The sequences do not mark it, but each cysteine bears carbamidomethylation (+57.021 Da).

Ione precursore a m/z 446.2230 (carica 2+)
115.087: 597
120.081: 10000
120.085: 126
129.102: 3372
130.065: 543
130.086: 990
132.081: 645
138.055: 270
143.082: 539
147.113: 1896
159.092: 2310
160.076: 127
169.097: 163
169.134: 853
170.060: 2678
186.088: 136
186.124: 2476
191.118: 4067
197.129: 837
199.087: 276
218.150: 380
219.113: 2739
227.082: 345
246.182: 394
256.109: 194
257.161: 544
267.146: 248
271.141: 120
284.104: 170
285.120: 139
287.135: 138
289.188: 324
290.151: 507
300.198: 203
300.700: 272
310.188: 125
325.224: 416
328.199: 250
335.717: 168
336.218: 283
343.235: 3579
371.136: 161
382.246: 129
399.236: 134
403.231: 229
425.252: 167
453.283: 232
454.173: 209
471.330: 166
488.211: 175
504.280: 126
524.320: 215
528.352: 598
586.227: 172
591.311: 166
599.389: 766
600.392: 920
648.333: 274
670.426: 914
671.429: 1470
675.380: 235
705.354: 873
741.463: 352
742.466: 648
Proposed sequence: WGGSTNAAK
How sure: 0.90
Next best: none
Modified residues: none | Elemental formula: C38H58N12O13 | Theoretical neutral mass: 890.4246 Da | Error: +7.6 ppm | Share of listed intensity explained: 21% | Bonds covered: 8 of 8 | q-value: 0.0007 | Taxon: Fusobacterium nucleatum | Residues whose order the peaks leave open: none
Fragment assignments:
| m/z | ion |
|---|---|
| 147.113 | y1 |
| 218.150 | y2 |
| 289.188 | y3 |
| 403.231 | y4 |
| 504.280 | y5 |
| 591.311 | y6 |
| 648.333 | y7 |
| 705.354 | y8 |
| 129.102 | y1-H2O |
| 130.086 | y1-NH3 |
| 586.227 | b6-NH3 |
| 159.092 | immonium W |
Likely also present: FAAAGKPVK, charge 2, m/z 444.77; its peaks: b2 219.113, y2 246.182, b3 290.151, y3 343.235, y4 471.330, y5 528.352, y6 599.389, y7 670.426, y8 741.463

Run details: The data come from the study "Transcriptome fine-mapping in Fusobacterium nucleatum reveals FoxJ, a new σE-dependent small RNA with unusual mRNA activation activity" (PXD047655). The specimen is from Fusobacterium nucleatum subsp. nucleatum ATCC 23726. Sample details: strain: ATCC 23726; material: cells; genome: NZ_CP028109.1. Digestion: trypsin. Measured on Orbitrap Fusion (HCD).